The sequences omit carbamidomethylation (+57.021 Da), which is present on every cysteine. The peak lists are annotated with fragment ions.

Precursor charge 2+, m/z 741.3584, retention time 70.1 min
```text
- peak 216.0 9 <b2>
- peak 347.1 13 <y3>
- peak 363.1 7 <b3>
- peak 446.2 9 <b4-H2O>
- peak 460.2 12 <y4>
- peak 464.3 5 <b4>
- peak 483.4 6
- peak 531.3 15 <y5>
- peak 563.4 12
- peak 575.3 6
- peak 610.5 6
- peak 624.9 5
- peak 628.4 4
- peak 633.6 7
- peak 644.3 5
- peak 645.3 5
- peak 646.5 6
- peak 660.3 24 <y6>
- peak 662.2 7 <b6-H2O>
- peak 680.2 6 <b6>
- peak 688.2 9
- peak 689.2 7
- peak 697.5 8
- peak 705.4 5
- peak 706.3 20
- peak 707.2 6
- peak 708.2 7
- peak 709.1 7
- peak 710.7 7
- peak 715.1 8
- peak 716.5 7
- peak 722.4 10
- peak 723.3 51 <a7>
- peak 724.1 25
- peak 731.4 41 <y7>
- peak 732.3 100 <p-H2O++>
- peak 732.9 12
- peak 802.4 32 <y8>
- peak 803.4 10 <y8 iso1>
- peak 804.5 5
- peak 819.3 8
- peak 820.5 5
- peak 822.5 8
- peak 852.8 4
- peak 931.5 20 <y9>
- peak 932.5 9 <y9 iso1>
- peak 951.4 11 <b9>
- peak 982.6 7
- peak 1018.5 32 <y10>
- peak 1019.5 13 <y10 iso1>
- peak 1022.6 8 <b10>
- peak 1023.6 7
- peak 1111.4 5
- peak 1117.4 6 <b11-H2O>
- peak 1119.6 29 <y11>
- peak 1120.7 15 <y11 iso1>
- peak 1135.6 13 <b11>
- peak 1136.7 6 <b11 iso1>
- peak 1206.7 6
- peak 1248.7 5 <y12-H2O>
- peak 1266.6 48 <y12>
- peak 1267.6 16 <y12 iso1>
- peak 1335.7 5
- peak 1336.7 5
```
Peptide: SQFTSEAAEALAEK (firm, 99%)
Mods: none | Mass error: -1.6 ppm | Matched intensity: 68% | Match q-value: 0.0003 | Protein match: Adenosylmethionine-8-amino-7-oxononanoate aminotransferase (HNR31_002252, A0A7V9Z7H2) | Residues: 70-83 | Order taken from the database: S1-Q2, A12-K14

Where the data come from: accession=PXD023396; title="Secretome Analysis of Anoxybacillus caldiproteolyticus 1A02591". Source organism: Thermaerobacillus caldiproteolyticus. Culture supernatant after 12 h at 55°C in casein medium; proteins precipitated with TCA/acetone, denatured in guanidine-HCl, reduced, alkylated, trypsin digested, ZipTip C18 desalted; LC-MS/MS on LTQ Orbitrap Elite. Recorded for this sample: strain: 1A02591; material: culture supernatant (secretome); medium: casein medium (0.3% casein, 0.2% yeast extract, artificial seawater, pH 7.5); time: 12 h growth at 55°C; extract: TCA/acetone precipitated proteins, trypsin digest; genome: JAEILW000000000. Proteins were proteolysed with trypsin. The spectra come from LTQ Orbitrap Elite, and fragmentation was by CID. Low-resolution MS/MS; allow 0.5 m/z on fragment masses.